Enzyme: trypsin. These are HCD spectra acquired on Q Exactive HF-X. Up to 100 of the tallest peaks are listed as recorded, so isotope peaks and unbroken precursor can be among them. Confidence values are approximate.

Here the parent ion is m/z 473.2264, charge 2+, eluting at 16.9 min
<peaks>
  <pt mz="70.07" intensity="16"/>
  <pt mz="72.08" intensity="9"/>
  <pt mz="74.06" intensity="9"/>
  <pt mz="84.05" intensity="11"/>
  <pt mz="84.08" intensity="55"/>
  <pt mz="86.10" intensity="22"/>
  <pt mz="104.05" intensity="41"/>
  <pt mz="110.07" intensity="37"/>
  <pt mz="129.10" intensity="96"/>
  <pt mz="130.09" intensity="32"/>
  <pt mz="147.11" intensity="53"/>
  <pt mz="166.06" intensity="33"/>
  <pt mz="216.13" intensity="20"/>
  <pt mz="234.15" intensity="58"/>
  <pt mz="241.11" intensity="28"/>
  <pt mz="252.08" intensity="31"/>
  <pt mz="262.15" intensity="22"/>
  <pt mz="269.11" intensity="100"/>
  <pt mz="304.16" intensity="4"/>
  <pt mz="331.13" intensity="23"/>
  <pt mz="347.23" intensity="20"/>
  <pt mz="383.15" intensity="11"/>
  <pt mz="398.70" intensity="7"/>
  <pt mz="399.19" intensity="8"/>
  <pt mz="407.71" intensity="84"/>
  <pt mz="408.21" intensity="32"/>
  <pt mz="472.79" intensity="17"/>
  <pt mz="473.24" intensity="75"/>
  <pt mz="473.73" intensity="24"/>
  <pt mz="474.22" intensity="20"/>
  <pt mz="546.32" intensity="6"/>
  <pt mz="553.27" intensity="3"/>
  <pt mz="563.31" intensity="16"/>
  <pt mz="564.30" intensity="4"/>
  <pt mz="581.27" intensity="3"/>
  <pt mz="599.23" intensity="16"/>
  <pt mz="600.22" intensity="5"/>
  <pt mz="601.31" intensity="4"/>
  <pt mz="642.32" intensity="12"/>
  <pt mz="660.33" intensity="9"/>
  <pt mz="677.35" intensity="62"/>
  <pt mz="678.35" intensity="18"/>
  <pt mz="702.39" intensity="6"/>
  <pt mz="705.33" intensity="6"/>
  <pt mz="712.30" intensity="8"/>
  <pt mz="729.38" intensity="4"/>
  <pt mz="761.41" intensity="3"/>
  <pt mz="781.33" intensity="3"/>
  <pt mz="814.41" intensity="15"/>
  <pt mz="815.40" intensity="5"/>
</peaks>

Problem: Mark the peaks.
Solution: 84.05 imm E-H2O; 84.08 imm K-NH3; 86.10 imm L/I; 104.05 imm M; 110.07 imm H; 129.10 y1-H2O; 130.09 y1-NH3; 147.11 y1; 216.13 y2-H2O; 234.15 y2; 241.11 a2; 269.11 b2; 331.13 internal-NSE; 347.23 y3; 383.15 b3; 398.70 y7-H2O++; 399.19 y7-NH3++; 407.71 y7++; 408.21 y7++ 13C; 563.31 y5; 599.23 b5; 660.33 y6-NH3; 677.35 y6; 678.35 y6 13C; 781.33 b7-H2O; 814.41 y7

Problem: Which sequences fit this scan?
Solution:
1. MHNSEISK - 0.99

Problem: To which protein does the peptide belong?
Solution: Transcription factor SOX-14 (Sox14, Q04892), residues 33 to 40; the same sequence is also encoded elsewhere (other genes: 5).

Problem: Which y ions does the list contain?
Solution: y1, y2, y3, y5, y6 and y7.

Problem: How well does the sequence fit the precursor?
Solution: Theory gives m/z 473.2266; the error is then -0.3 ppm.